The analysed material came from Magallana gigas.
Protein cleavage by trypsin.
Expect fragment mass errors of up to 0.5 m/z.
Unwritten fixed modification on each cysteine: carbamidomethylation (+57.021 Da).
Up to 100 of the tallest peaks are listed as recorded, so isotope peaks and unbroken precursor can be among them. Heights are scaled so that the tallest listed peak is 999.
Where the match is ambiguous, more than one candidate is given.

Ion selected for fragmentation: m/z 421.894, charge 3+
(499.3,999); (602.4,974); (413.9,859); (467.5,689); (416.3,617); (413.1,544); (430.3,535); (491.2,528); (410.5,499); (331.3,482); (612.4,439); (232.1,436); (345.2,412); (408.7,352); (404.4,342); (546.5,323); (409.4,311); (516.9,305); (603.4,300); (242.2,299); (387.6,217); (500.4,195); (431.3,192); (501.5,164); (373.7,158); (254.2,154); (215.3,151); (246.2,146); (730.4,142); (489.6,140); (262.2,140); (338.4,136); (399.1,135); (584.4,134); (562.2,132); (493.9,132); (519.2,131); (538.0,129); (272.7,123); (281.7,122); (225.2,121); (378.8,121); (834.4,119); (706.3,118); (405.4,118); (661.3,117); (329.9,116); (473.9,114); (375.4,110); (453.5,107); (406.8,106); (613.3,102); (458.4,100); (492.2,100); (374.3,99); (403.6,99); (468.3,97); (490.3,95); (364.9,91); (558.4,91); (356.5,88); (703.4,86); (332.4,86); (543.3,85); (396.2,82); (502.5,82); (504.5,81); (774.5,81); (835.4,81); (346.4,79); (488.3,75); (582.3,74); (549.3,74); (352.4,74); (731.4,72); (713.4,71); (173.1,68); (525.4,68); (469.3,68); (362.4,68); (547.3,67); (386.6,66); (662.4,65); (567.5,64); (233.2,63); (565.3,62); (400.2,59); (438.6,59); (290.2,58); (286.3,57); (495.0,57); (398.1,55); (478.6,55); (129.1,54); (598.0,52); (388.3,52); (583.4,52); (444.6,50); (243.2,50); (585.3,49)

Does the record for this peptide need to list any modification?
No, none to report.

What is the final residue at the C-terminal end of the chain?
Residue: arginine (R).

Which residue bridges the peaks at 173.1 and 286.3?
That is a gap of 113.2, so it matches leucine or isoleucine (L/I) (residue mass 113.1).

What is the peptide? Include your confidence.
GDLKEYQVVGR - 99%

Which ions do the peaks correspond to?
173.1 = b2 | 232.1 = y2 | 286.3 = b3 | 331.3 = y3 | 396.2 = b4-H2O | 416.3 = p-H2O+++ | 430.3 = y4 | 431.3 = y4 iso1 | 467.5 = b8++ | 516.9 = b9++ | 543.3 = b5 | 546.5 = y9++ | 558.4 = y5 | 706.3 = b6 | 834.4 = b7 | 835.4 = b7 iso1

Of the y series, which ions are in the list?
y2, y3, y4, y5 and y9.